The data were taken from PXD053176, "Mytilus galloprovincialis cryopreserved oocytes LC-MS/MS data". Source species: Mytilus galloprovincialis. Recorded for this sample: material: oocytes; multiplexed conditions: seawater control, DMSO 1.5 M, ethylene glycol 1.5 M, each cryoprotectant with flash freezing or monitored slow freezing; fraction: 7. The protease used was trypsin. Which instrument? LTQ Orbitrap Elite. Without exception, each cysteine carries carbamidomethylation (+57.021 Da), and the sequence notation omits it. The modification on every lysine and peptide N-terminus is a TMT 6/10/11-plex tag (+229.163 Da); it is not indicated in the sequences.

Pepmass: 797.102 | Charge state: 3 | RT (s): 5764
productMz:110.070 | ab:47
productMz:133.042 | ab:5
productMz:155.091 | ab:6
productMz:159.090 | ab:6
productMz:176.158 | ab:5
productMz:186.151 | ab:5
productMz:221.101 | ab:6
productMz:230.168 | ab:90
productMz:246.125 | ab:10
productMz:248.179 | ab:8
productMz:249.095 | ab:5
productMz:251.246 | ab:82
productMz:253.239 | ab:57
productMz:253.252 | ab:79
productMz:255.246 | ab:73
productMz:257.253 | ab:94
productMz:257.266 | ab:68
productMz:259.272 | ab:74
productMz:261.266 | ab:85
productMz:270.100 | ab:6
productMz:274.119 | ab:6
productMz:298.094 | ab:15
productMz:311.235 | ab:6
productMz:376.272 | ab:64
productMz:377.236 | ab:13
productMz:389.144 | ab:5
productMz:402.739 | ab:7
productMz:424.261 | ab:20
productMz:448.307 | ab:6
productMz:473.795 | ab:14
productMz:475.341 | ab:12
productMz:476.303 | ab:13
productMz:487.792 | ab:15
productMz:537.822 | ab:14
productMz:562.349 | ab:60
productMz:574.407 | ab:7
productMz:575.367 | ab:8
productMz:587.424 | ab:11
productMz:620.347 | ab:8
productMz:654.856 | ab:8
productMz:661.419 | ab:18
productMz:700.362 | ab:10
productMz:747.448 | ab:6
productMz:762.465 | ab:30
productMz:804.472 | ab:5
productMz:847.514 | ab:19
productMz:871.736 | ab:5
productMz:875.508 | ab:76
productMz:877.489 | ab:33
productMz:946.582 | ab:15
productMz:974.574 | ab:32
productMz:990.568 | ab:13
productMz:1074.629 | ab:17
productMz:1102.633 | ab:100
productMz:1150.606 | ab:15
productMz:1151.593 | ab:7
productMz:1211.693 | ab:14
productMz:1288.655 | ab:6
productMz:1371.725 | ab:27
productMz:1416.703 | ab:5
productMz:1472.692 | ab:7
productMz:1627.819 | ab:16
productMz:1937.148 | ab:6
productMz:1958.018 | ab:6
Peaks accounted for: y1 (376.272), y2 (562.349), y3 (661.419), y4 (762.465), y5 (877.489), y6 (990.568), y7 (1150.606), b1 (587.424), b2 (747.448), b3 (804.472), b3^2+ (402.739), b4 (875.508), b5 (974.574), b5^2+ (487.792), b6 (1102.633), b7^2+ (620.347), b8^2+ (700.362), b10 (1627.819), a4 (847.514), a5 (946.582), internal CID (389.144), immonium H (110.070), immonium C(cam) (133.042), immonium W (159.090), whole tag (230.168)
Putative peptide: KCGAVQHCIDTVWK, probability 0.99
Mods: only the fixed ones
Chemical formula: C97[13C]12H176N25[15N]3O27S2
Calculated monoisotopic mass: 2388.3015 Da
Bond coverage: 13 of 13
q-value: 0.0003
Protein match: Saposin (MGAL_10B011361, A0A8B6D0W8)
Position in protein: 41-54
Species: Mytilus galloprovincialis